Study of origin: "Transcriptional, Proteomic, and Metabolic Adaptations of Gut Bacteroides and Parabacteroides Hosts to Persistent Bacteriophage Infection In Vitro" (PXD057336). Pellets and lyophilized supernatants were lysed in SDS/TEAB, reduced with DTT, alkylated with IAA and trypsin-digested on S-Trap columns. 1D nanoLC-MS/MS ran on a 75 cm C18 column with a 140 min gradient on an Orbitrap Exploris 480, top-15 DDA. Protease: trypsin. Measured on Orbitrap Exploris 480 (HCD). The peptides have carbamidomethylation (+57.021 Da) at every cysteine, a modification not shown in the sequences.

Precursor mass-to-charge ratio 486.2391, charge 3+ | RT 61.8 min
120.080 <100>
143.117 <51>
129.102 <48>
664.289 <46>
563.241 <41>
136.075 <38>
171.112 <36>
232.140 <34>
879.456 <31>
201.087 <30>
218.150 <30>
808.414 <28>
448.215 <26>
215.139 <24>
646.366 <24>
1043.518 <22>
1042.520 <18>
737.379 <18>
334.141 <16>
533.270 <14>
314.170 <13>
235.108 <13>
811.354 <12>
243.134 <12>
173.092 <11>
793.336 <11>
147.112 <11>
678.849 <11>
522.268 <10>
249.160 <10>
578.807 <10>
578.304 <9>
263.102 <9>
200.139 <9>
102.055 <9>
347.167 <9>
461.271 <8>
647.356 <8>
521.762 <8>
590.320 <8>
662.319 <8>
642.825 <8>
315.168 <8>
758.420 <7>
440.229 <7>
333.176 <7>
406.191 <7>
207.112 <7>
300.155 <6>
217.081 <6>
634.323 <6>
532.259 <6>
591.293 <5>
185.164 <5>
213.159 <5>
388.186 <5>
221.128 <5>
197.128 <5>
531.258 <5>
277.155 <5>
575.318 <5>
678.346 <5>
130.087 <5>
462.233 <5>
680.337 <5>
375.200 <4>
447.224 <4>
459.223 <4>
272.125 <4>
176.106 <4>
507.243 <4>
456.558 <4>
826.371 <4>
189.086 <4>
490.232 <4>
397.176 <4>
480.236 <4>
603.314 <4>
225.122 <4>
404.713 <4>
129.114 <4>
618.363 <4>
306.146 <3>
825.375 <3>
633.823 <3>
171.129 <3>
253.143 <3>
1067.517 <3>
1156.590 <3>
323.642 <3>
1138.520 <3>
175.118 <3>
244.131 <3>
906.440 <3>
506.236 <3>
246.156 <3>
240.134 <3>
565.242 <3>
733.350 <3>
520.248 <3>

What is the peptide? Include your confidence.
1) AKDFALFTDTDGR	high, 99%

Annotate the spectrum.
175.118 (y1+); 232.140 (y2+); 347.167 (y3+); 448.215 (y4+); 563.241 (y5+); 664.289 (y6+); 811.354 (y7+); 200.139 (b2+); 315.168 (b3+); 462.233 (b4+); 533.270 (b5+); 323.642 (y6-H2O++); 397.176 (y7-H2O++); 906.440 (y8-H2O+); 480.236 (precursor-H2O+++); 334.141 (internal DFA); 447.224 (internal DFAL); 120.080 (imm. F); 129.114 (imm. R)
Probably mixed in: VAELYAAFEKDAK (3+, m/z 485.59): 147.112 (y1+); 171.112 (b2+); 218.150 (y2+); 300.155 (b3+); 333.176 (y3+); 461.271 (y4+); 737.379 (y6+); 808.414 (y7+); 879.456 (y8+); 1042.520 (y9+)